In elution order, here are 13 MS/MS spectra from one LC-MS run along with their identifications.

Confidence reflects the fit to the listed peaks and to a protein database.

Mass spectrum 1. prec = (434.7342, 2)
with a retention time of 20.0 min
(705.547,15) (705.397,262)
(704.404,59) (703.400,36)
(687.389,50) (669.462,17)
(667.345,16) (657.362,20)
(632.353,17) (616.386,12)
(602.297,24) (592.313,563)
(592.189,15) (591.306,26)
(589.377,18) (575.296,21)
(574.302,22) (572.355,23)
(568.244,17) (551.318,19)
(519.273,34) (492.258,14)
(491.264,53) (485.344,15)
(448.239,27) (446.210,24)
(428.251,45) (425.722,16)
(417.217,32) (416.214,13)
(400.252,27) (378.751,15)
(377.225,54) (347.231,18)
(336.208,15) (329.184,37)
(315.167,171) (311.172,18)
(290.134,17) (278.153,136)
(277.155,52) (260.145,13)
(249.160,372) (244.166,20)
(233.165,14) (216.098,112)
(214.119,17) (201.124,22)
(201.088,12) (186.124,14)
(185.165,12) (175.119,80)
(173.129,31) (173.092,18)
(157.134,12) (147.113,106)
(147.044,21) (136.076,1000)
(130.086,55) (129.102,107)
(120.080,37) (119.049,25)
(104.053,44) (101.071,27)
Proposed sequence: YLTNVMK
P(correct): 99%
Also possible: n/a
Fragment annotation: y1 +K 147.113 | y2 +M 278.153 | y3 +V 377.225 | y4 +N 491.264 | y5 +T 592.313 | y6 +L 705.397 | b2 +YL 277.155 | y1-H2O 129.102 | y1-NH3 130.086 | y2-H2O 260.145 | y5-H2O 574.302 | y6-H2O 687.389 | a2 249.160 | NV-CO internal 186.124 | NV internal 214.119 | TN internal 216.098 | LTN-H2O internal 311.172 | TNV internal 315.167 | LTN internal 329.184 | LTNV internal 428.251 | TNVM internal 446.210 | imm. M 104.053 | imm. Y 136.076

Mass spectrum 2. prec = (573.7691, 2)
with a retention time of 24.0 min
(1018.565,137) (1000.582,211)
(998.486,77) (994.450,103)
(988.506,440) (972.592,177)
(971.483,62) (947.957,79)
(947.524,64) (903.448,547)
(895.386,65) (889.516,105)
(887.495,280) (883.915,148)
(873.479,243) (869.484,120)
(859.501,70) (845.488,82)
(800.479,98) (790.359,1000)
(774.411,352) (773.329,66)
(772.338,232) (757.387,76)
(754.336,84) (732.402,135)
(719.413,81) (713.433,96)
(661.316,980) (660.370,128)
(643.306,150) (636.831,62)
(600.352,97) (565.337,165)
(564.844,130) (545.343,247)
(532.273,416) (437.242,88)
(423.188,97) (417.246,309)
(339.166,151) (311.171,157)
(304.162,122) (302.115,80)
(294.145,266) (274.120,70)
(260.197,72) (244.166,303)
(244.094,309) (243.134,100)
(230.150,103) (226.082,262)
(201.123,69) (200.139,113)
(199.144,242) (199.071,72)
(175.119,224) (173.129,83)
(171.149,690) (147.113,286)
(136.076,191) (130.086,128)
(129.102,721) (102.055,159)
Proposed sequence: ENLEEDLER
P(correct): 99%
Also possible: n/a
Fragment annotation: y1 +R 175.119 | y2 +E 304.162 | y3 +L 417.246 | y4 +D 532.273 | y5 +E 661.316 | y6 +E 790.359 | y7 +L 903.448 | b2 +EN 244.094 | y5-H2O 643.306 | y6-NH3 773.329 | b2-H2O 226.082 | b3-H2O 339.166 | a1 102.055
Probably co-isolated: VVVTKTDDYGNIDVNDLREK/4 at m/z 574.05, with y1 147.113 | b2 199.144 | y4 545.343 | y5 660.370 | y6 774.411 | y7 873.479 | y8 988.506

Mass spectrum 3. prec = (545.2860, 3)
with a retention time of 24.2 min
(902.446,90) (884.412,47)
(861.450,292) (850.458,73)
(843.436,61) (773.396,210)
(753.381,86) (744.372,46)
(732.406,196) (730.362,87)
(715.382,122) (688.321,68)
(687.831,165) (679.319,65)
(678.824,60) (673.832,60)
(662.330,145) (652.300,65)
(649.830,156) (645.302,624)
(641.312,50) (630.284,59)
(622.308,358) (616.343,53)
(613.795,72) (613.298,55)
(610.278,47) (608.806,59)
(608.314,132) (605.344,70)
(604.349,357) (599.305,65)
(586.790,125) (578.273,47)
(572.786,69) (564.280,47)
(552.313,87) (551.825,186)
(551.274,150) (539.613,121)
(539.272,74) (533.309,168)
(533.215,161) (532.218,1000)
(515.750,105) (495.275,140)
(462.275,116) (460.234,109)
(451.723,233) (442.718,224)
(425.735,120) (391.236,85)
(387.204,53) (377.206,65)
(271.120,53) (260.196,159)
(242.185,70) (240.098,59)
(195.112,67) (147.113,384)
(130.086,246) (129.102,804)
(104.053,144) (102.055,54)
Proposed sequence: MREDIKEQAAAMLK
P(correct): 99%
Also possible: n/a
Fragment annotation: y1 +K 147.113 | y2 +L 260.196 | y3 +M 391.236 | y4 +A 462.275 | y5 +A 533.309 | y6 +A 604.349 | y7 +Q 732.406 | y8 +E 861.450 | y9++ +K 495.275 | y10++ +I 551.825 | b4 532.218 | b5 +I 645.302 | b6 +K 773.396 | b6++ 387.204 | b7 +E 902.446 | b7++ 451.723 | b8++ +Q 515.750 | b9++ +A 551.274 | b10++ +A 586.790 | b11++ +A 622.308 | b12++ +M 687.831 | b13++ +L 744.372 | y1-H2O 129.102 | y1-NH3 130.086 | y2-H2O 242.185 | y7-NH3 715.382 | y8-H2O 843.436 | b2-NH3 271.120 | b7-H2O++ 442.718 | b10-NH3++ 578.273 | b11-H2O++ 613.298 | b11-NH3++ 613.795 | b12-H2O++ 678.824 | b12-NH3++ 679.319 | prec-NH3+++ 539.613 | imm. E 102.055 | imm. M 104.053

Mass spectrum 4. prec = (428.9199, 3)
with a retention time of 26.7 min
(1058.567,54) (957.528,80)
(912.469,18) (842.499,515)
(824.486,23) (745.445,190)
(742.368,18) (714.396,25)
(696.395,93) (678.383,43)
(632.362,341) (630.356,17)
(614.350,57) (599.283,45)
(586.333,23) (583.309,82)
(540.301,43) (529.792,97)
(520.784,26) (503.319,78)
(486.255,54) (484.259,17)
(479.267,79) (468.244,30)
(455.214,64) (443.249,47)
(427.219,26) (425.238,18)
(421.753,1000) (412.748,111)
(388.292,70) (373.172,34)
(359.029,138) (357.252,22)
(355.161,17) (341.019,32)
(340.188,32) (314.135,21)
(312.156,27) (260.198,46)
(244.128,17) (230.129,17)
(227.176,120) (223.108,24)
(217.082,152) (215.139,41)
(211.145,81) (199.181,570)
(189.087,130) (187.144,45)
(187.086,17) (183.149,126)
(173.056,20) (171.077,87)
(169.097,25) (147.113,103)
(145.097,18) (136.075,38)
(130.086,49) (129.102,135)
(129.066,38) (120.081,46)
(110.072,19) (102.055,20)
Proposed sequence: LITDPLEDKIK
P(correct): 99%
Also possible: n/a
Fragment annotation: y1 +K 147.113 | y2 +I 260.198 | y3 +K 388.292 | y4 +D 503.319 | y5 +E 632.362 | y6 +L 745.445 | y7 +P 842.499 | y7++ 421.753 | y8 +D 957.528 | y8++ 479.267 | y9 +T 1058.567 | y9++ 529.792 | y10++ +I 586.333 | b2 +LI 227.176 | b4 +TD 443.249 | b5 +P 540.301 | y1-H2O 129.102 | y1-NH3 130.086 | y5-H2O 614.350 | y7-H2O 824.486 | y7-H2O++ 412.748 | y9-H2O++ 520.784 | b4-H2O 425.238 | a2 199.181 | PL-CO internal 183.149 | IT-CO internal 187.144 | TD-CO internal 189.087 | PL internal 211.145 | IT internal 215.139 | TD internal 217.082 | DK internal 244.128 | TDP internal 314.135 | PLE internal 340.188 | EDK-H2O internal 355.161 | EDK internal 373.172 | ITDP internal 427.219 | DPLE internal 455.214 | LEDK internal 486.255 | PLEDK internal 583.309 | PLEDKI internal 696.395 | imm. E 102.055

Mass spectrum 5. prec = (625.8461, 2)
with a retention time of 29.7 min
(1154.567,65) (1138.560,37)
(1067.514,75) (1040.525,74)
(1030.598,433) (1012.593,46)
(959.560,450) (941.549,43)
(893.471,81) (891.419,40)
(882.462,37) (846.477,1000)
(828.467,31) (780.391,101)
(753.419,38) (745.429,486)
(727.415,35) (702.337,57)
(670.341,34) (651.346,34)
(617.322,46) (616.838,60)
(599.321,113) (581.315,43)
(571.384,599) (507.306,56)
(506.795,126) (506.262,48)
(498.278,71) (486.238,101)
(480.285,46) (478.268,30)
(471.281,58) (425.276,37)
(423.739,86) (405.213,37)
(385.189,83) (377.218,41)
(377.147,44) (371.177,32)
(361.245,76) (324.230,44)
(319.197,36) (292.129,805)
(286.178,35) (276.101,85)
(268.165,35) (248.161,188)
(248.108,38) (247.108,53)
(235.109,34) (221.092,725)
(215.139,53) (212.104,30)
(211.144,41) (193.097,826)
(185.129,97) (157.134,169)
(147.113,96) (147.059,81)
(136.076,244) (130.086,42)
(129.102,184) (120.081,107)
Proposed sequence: GYALTC[+71.0371]PLITK
P(correct): 90%
Also possible: n/a
Fragment annotation: y1 +K 147.113 | y2 +T 248.161 | y3 +I 361.245 | y5 +PL 571.384 | y6 +C[+71.0371] 745.429 | y7 +T 846.477 | y7++ 423.739 | y8 +L 959.560 | y8++ 480.285 | y9 +A 1030.598 | b2 +GY 221.092 | b3 +A 292.129 | b4 +L 405.213 | b5 +T 506.262 | y1-H2O 129.102 | y1-NH3 130.086 | y6-H2O 727.415 | y7-H2O 828.467 | y8-H2O 941.549 | y8-H2O++ 471.281 | y9-H2O 1012.593 | y9-H2O++ 506.795 | a2 193.097 | a4 377.218 | a5 478.268 | prec-H2O++ 616.838 | AL-CO internal 157.134 | AL internal 185.129 | PL internal 211.144 | LT internal 215.139 | YA internal 235.109 | TC[+71.0371]-CO internal 248.108 | ALT-H2O internal 268.165 | TC[+71.0371] internal 276.101 | ALT internal 286.178 | PLI internal 324.230 | C[+71.0371]PL internal 385.189 | PLIT internal 425.276 | LTC[+71.0371]P internal 486.238 | C[+71.0371]PLI internal 498.278 | imm. Y 136.076

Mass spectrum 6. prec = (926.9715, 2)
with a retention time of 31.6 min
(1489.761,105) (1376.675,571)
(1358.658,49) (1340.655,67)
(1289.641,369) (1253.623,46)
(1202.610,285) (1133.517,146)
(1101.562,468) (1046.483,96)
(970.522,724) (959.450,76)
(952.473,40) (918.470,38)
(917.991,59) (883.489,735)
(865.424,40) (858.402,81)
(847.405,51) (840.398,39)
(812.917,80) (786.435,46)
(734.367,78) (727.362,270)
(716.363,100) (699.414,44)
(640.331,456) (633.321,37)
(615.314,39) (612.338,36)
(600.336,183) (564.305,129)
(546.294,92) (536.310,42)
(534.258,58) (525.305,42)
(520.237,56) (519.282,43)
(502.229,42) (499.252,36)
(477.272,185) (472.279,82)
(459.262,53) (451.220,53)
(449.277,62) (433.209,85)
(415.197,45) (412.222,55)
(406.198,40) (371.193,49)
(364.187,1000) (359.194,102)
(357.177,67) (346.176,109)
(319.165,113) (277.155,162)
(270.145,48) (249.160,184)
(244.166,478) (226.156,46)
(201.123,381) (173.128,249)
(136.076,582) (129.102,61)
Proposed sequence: SIYLSSTMSPSVQLDPK
P(correct): 99%
Also possible: n/a
Fragment annotation: y2 +PK 244.166 | y3 +D 359.194 | y4 +L 472.279 | y5 +Q 600.336 | y7 +SV 786.435 | y8 +P 883.489 | y9 +S 970.522 | y10 +M 1101.562 | y11 +T 1202.610 | y12 +S 1289.641 | y13 +S 1376.675 | y14 +L 1489.761 | b2 +SI 201.123 | b3 +Y 364.187 | b4 +L 477.272 | b5 +S 564.305 | y1-H2O 129.102 | y2-H2O 226.156 | y13-H2O 1358.658 | b3-H2O 346.176 | b4-H2O 459.262 | b5-H2O 546.294 | b6-H2O 633.321 | b7-H2O 734.367 | a2 173.128 | a4 449.277 | a5 536.310 | IY-CO internal 249.160 | IY internal 277.155 | QLD internal 357.177 | SPSV internal 371.193 | PSVQ internal 412.222 | YLSS internal 451.220 | PSVQL internal 525.305 | PSVQLD internal 640.331 | imm. Y 136.076

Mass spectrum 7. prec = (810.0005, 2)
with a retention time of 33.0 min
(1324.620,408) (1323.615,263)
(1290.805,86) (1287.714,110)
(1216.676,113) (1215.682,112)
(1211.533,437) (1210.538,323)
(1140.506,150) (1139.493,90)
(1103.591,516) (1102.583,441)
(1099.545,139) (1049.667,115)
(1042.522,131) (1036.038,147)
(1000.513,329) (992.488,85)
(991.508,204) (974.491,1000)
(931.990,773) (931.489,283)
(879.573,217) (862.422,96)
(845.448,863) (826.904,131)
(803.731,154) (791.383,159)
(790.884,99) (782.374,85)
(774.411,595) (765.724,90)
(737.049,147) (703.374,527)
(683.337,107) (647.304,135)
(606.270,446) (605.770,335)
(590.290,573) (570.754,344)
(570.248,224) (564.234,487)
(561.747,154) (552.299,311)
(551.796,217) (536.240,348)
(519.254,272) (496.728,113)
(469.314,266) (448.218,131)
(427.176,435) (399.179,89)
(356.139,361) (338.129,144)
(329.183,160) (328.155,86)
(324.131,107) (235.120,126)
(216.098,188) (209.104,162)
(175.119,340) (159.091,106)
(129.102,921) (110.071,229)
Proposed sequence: SQILQGIPSLLPPKK
P(correct): 90%
Also possible: n/a
Fragment annotation: y4 469.314 | y8 879.573 | y10 +GI 1049.667 | y12 +LQ 1290.805 | b2 +SQ 216.098 | b3 +I 329.183 | y1-H2O 129.102
Probably co-isolated: MSHAHPTFTEAIKEAALAATGDR/3 at m/z 809.07, with y1 175.119 | b3 356.139 | b4 427.176 | y4 448.218 | y5 519.254 | b5 564.234 | y6 590.290 | y7 703.374 | y8 774.411 | y9 845.448 | y10 974.491 | y11 1102.583 | b10 1139.493 | b11 1210.538 | b12 1323.615

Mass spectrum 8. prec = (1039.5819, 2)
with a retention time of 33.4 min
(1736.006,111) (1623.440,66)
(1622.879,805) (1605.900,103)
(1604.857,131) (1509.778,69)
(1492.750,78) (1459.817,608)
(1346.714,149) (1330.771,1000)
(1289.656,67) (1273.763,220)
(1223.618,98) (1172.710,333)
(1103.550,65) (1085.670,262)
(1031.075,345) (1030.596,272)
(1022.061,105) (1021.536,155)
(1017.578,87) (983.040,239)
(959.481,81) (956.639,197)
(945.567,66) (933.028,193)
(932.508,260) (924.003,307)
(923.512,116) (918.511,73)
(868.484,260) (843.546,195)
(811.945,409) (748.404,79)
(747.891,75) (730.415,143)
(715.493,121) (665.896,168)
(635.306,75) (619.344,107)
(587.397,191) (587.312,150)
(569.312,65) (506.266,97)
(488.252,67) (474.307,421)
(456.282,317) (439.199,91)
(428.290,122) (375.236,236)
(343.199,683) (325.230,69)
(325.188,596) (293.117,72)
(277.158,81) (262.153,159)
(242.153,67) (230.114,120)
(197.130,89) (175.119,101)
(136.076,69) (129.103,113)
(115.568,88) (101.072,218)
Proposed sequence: ITQIYEGTSEIQKIVISR
P(correct): 99%
Also possible: n/a
Fragment annotation: y1 +R 175.119 | y2 +S 262.153 | y3 +I 375.236 | y4 +V 474.307 | y5 +I 587.397 | y6 +K 715.493 | y7 +Q 843.546 | y8 +I 956.639 | y9 +E 1085.670 | y10 +S 1172.710 | y11 +T 1273.763 | y12 +G 1330.771 | y12++ 665.896 | y13 +E 1459.817 | y13++ 730.415 | y14 +Y 1622.879 | y14++ 811.945 | y15++ +I 868.484 | y16++ +Q 932.508 | y17++ +T 983.040 | b3 +ITQ 343.199 | b4 +I 456.282 | b5 +Y 619.344 | b14 1604.857 | y16-H2O++ 923.512 | y16-NH3++ 924.003 | b2-H2O 197.130 | b3-H2O 325.188 | a4 428.290 | prec-NH3++ 1031.075 | TQ internal 230.114 | QI internal 242.153 | IY internal 277.158 | YE internal 293.117 | TQIY internal 506.266 | imm. Q 101.072 | imm. Y 136.076

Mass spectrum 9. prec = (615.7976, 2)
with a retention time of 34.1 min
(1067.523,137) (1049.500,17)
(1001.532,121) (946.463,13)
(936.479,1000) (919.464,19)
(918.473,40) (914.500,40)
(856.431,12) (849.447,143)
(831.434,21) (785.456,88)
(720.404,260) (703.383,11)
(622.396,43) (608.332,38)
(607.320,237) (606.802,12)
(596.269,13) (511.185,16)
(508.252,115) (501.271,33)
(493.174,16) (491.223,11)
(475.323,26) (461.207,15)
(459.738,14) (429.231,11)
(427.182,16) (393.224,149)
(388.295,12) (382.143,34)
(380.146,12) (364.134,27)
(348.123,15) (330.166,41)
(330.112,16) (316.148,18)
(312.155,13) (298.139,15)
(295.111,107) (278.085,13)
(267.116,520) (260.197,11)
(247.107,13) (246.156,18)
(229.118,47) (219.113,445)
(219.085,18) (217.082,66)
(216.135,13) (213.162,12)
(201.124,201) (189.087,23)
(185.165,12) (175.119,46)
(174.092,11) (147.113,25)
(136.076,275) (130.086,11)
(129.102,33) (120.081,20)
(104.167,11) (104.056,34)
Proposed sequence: YMSELVDFAR
P(correct): 99%
Also possible: n/a
Fragment annotation: y1 +R 175.119 | y2 +A 246.156 | y3 +F 393.224 | y4 +D 508.252 | y5 +V 607.320 | y6 +L 720.404 | y7 +E 849.447 | y8 +S 936.479 | y9 +M 1067.523 | b2 +YM 295.111 | b3 +S 382.143 | b4 +E 511.185 | y4-NH3 491.223 | y6-NH3 703.383 | y7-H2O 831.434 | y8-H2O 918.473 | y8-H2O++ 459.738 | y9-H2O 1049.500 | b3-H2O 364.134 | b4-H2O 493.174 | a2 267.116 | LV-CO internal 185.165 | SE-CO internal 189.087 | LV internal 213.162 | SE internal 217.082 | FA internal 219.113 | SEL-H2O internal 312.155 | MSE-H2O internal 330.112 | SEL internal 330.166 | MSE internal 348.123 | MSEL internal 461.207 | imm. F 120.081 | imm. Y 136.076

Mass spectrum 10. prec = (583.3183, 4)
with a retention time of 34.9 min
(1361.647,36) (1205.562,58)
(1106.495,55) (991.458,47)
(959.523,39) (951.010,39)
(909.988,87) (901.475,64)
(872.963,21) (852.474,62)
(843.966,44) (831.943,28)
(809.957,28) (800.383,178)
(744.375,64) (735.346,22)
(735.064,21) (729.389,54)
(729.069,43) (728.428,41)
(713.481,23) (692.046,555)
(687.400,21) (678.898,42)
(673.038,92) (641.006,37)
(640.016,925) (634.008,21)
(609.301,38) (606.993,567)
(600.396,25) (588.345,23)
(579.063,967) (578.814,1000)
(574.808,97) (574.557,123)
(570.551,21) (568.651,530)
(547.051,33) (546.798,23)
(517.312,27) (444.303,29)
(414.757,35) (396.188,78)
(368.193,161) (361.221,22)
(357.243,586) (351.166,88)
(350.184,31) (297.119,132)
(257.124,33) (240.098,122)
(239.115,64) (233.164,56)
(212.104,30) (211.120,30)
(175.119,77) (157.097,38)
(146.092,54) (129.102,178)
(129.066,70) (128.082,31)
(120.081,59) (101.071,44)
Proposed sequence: QQGVVDGC[+71.0371]VFRLEDIGVLRR
P(correct): 90%
Also possible: n/a
Fragment annotation: y1 +R 175.119 | y3 +LR 444.303 | y5 +GV 600.396 | y6 +I 713.481 | y6++ 357.243 | y7++ +D 414.757 | y11++ 687.400 | y14++ +GC[+71.0371]V 852.474 | y14+++ 568.651 | y15++ +D 909.988 | y15+++ 606.993 | y16++ +V 959.523 | y16+++ 640.016 | y17+++ +V 673.038 | y18+++ +G 692.046 | b2 +QQ 257.124 | y11-NH3++ 678.898 | y12-NH3++ 728.428 | y14-NH3++ 843.966 | y15-NH3++ 901.475 | y16-NH3++ 951.010 | b2-H2O 239.115 | b2-NH3 240.098 | b3-NH3 297.119 | b4-NH3 396.188 | b6-H2O 609.301 | b14-H2O++ 800.383 | a1 101.071 | prec-H2O++++ 578.814 | prec-NH3++++ 579.063 | GV-CO internal 129.102 | GV internal 157.097 | imm. F 120.081

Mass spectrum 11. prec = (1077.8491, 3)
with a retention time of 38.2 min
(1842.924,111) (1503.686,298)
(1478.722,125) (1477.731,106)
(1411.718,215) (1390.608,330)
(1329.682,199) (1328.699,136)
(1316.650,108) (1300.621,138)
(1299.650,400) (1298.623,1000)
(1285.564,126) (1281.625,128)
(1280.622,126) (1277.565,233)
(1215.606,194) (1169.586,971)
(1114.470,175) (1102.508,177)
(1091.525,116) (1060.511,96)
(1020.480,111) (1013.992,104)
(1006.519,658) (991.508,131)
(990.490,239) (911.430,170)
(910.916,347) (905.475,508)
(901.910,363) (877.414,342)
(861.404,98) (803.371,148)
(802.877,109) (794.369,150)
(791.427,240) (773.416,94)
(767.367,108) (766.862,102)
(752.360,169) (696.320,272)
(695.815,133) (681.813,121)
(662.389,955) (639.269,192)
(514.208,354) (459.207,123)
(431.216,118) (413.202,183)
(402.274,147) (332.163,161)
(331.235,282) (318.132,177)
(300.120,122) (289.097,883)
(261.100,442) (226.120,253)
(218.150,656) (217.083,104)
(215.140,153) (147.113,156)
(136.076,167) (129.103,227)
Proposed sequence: NC[+71.0371]PQPMKEDYLLTDTLEYTNEPYAIAK
P(correct): 90%
Also possible: n/a
Fragment annotation: y1 +K 147.113 | y2 +A 218.150 | y3 +I 331.235 | y4 +A 402.274 | y6 +PY 662.389 | y7 +E 791.427 | y8 +N 905.475 | y9 +T 1006.519 | y10 +Y 1169.586 | y11 +E 1298.623 | y12 +L 1411.718 | b2 +NC[+71.0371] 289.097 | b4 +PQ 514.208 | b9 1114.470 | b10++ +Y 639.269 | b11 +L 1390.608 | b11++ 695.815 | b12 +L 1503.686 | b12++ 752.360 | b13++ +T 802.877 | b15++ +DT 910.916 | b21++ 1285.564 | y1-H2O 129.103 | y7-H2O 773.416 | y11-H2O 1280.622 | b13-NH3++ 794.369 | b15-H2O++ 901.910 | a2 261.100 | LT internal 215.140 | TD internal 217.083 | PQ internal 226.120 | TDT-H2O internal 300.120 | TDT internal 318.132 | PYA internal 332.163 | LTDT internal 431.216 | DTLE internal 459.207 | imm. Y 136.076 | y11-H2O isotope 1281.625

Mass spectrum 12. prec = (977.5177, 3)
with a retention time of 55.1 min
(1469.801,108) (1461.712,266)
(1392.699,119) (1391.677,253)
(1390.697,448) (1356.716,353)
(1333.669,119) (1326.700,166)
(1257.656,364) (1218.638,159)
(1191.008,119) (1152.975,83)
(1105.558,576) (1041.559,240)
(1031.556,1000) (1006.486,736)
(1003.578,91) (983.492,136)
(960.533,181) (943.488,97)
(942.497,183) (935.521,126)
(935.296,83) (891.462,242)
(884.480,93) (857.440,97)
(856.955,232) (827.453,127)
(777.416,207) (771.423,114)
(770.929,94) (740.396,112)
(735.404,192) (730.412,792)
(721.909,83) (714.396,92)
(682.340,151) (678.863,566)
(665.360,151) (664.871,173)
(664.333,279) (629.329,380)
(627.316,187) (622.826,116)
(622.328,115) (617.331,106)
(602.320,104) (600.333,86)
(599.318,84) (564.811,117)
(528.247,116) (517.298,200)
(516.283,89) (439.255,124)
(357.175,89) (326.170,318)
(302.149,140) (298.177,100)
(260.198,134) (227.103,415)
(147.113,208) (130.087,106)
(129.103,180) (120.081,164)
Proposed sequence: KPIYDIPGFPEVLAGDLVDNLM(+15.99)EQIK
P(correct): 99%
Also possible: n/a
Fragment annotation: y1 +K 147.113 | y2 +I 260.198 | y4 +EQ 517.298 | y5 +M(+15.99) 664.333 | y6 +L 777.416 | y7 +N 891.462 | y8 +D 1006.486 | y9 +V 1105.558 | y10 +L 1218.638 | y11 +D 1333.669 | y12 +G 1390.697 | y13 +A 1461.712 | b5 617.331 | b6 +I 730.412 | b7 +P 827.453 | b8 +G 884.480 | b9 +F 1031.556 | b9++ 516.283 | b10++ +P 564.811 | b11 +E 1257.656 | b11++ 629.329 | b12 +V 1356.716 | b12++ 678.863 | b13 +L 1469.801 | b13++ 735.404 | b14++ +A 770.929 | b16++ +GD 856.955 | b25++ 1392.699 | y1-H2O 129.103 | y1-NH3 130.087 | y5-CH4SO 600.333 | y9-CH4SO 1041.559 | b5-H2O 599.318 | PE internal 227.103 | PGF internal 302.149 | DIP internal 326.170 | LAGD internal 357.175 | PEVL internal 439.255 | PGFPE internal 528.247 | PIYDI internal 602.320 | PGFPEV internal 627.316 | imm. F 120.081

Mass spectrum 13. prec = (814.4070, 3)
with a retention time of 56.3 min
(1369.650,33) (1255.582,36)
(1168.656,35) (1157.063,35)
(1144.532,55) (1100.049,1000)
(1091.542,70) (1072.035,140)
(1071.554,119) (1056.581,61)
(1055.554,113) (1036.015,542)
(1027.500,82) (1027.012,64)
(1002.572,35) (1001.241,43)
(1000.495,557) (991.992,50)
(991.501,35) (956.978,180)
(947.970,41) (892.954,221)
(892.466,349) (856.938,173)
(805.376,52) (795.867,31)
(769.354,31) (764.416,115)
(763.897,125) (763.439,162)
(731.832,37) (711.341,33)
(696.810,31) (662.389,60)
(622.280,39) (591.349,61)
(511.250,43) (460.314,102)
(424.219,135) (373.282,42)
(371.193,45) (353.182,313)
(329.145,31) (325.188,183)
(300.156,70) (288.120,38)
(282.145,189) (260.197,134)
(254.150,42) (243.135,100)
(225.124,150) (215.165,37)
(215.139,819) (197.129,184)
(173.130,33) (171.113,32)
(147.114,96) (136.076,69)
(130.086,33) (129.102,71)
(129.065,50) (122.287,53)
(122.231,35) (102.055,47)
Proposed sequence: EIGAASEAWSRDLYETAMSLLK
P(correct): 99%
Also possible: n/a
Fragment annotation: y1 +K 147.114 | y2 +L 260.197 | y3 +L 373.282 | y4 +S 460.314 | y5 +M 591.349 | y6 +A 662.389 | y7 +T 763.439 | y9 +YE 1055.554 | y13++ 763.897 | y14++ +W 856.938 | y16++ +EA 956.978 | y17++ +S 1000.495 | y18++ +A 1036.015 | y20++ +GA 1100.049 | b2 +EI 243.135 | b3 +G 300.156 | b4 +A 371.193 | y1-H2O 129.102 | y1-NH3 130.086 | y16-H2O++ 947.970 | y17-H2O++ 991.501 | y17-NH3++ 991.992 | y18-H2O++ 1027.012 | y18-NH3++ 1027.500 | y20-NH3++ 1091.542 | b2-H2O 225.124 | b3-H2O 282.145 | b4-H2O 353.182 | b5-H2O 424.219 | b6-H2O 511.250 | b8-H2O 711.341 | b12-H2O 1255.582 | b13-NH3 1369.650 | a1 102.055 | a2 215.139 | GA internal 129.065 | IG internal 171.113 | ASE internal 288.120 | imm. Y 136.076

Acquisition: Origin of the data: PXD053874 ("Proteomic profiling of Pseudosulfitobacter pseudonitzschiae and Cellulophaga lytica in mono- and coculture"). Organisms in this study: Cellulophaga lytica and Pseudosulfitobacter pseudonitzschiae. Proteolytic enzyme: trypsin. Setup: Orbitrap Exploris 480, HCD.